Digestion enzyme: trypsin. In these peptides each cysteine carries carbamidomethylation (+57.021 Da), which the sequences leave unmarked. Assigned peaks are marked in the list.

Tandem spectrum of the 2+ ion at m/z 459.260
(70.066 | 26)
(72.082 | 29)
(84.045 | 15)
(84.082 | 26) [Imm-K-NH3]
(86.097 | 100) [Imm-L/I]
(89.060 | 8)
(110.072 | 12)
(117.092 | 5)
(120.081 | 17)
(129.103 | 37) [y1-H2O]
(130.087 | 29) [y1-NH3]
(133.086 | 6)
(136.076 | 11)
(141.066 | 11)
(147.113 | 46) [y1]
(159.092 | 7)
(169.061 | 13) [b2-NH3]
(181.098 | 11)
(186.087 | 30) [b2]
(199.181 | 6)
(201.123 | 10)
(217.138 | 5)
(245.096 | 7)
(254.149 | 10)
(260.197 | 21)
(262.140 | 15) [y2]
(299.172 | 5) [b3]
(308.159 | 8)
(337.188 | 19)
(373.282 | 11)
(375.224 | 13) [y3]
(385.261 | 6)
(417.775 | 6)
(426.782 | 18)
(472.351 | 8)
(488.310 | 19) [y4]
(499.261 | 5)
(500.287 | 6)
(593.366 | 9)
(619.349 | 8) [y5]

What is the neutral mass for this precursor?
Using (m/z − 1.00728) × 2, the mass is 916.505 Da.

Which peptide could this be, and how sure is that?
#1 ANLMILDK (99%)

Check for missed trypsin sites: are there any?
No site was missed.

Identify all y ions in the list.
y1, y2, y3, y4 and y5.